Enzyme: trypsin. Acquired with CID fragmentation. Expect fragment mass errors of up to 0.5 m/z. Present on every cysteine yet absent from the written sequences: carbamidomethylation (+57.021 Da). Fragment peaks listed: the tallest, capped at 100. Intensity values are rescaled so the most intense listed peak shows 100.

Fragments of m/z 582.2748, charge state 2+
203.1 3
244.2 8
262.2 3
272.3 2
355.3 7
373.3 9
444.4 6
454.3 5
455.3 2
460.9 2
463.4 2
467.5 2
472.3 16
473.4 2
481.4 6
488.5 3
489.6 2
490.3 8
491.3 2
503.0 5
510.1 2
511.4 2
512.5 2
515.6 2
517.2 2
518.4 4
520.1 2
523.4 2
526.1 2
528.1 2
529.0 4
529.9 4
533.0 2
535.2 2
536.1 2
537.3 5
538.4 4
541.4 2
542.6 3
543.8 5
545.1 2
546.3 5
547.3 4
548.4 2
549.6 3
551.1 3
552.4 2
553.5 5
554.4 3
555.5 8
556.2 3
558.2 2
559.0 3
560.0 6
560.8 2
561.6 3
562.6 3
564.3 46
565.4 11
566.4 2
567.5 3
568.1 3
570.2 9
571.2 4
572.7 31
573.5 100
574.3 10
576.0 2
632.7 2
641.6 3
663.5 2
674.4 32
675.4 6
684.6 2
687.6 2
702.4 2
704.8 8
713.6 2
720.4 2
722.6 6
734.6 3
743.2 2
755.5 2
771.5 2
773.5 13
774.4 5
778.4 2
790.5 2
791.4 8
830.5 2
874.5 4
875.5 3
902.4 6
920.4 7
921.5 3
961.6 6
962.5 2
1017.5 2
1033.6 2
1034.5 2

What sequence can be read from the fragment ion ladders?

The precursor m/z of 582.2748 at charge 2+ translates to a neutral mass of 1162.535 Da.

Here is the y series, read from the C-terminus and starting from water plus a proton (19.018):
y2 244.2: +225.2 = possibly K/Q + P (order not shown)
y3 373.3: +129.1 = E
y4 444.4: +71.1 = A
y6 674.4: +230.0 = possibly D + D, or E + T, or M + V (order not shown)
y7 773.5: +99.1 = V
y8 874.5: +101.0 = T
y9 961.6: +87.1 = S
Taking the last y ion from MH+ leaves 201.9 = possibly A + M, or D + S, or T + T (order not shown)

b ladder, read from the N-terminal end, beginning with a proton (1.007):
b2 203.1: +202.1 = possibly A + M, or D + S, or T + T (order not shown)
b(n) 490.3: +287.2 = possibly M + R, or T + W (order not shown)
b(n) 720.4: +230.1 = possibly D + D, or E + T, or M + V (order not shown)
b(n) 791.4: +71.0 = A
b(n) 920.4: +129.0 = E
b(n) 1017.5: +97.1 = P
Interval from the last b ion to the full peptide (MH+ less H2O): 128.0 = K/Q

Putting the steps together: (202.1 Da)STV(230.1 Da)AEP(K/Q). This is not a full sequence.

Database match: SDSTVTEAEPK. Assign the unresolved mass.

SD weighs 202.059, for the gap of 202.1.
TE weighs 230.090, for the gap of 230.1.
The whole peptide comes to 1162.535 Da, against 1162.535 measured.

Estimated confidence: almost certain
Ions assigned: 244.2: y2 | 373.3: y3 | 444.4: y4 | 674.4: y6 | 773.5: y7 | 874.5: y8 | 961.6: y9 | 203.1: b2 | 490.3: b5 | 720.4: b7 | 791.4: b8 | 920.4: b9 | 1017.5: b10 | 355.3: y3-H2O | 755.5: y7-H2O | 472.3: b5-H2O | 702.4: b7-H2O | 902.4: b9-H2O | 262.2: a3 | 473.4: b5-H2O iso1 | 491.3: b5 iso1 | 675.4: y6 iso1 | 774.4: y7 iso1 | 875.5: y8 iso1 | 921.5: b9 iso1 | 962.5: y9 iso1